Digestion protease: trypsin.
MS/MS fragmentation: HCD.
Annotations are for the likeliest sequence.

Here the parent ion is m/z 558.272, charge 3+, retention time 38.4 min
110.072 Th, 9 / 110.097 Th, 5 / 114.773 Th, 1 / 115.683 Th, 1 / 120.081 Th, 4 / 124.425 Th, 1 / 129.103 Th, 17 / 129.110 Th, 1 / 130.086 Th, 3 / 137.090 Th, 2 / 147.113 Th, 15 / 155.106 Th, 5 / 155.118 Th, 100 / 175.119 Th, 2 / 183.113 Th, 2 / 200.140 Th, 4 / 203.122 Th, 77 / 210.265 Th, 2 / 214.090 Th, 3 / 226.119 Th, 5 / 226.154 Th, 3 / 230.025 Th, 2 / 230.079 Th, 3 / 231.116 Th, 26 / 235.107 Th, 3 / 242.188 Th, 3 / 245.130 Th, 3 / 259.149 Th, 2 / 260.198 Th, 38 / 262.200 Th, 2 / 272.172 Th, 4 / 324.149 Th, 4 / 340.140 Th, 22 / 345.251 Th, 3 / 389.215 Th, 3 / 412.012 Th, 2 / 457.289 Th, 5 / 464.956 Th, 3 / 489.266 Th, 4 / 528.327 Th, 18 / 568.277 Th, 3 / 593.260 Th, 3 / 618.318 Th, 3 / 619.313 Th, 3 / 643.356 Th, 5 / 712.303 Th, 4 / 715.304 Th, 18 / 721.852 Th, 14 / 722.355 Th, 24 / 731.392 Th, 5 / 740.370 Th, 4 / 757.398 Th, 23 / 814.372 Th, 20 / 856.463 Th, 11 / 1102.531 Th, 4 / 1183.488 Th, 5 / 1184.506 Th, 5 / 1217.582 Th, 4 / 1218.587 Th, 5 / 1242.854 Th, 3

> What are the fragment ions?
110.072 imm(H); 120.081 imm(F); 129.103 y1-18; 130.086 y1-17; 147.113 y1; 203.122 a2; 231.116 b2; 242.188 y2-18; 260.198 y2; 489.266 y4; 618.318 y5; 712.303 internal PQN(+0.98)HSF; 721.852 y12(2+); 722.355 y12(2+) isotope; 731.392 y6; 1217.582 y10; 1218.587 y10 isotope

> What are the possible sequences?
VMPQN(+0.98)HSFLENDLK
How sure: 95%

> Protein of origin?
ATPase PAAT (PAAT, Q9H8K7), residues 296 to 309.

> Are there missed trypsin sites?
None present.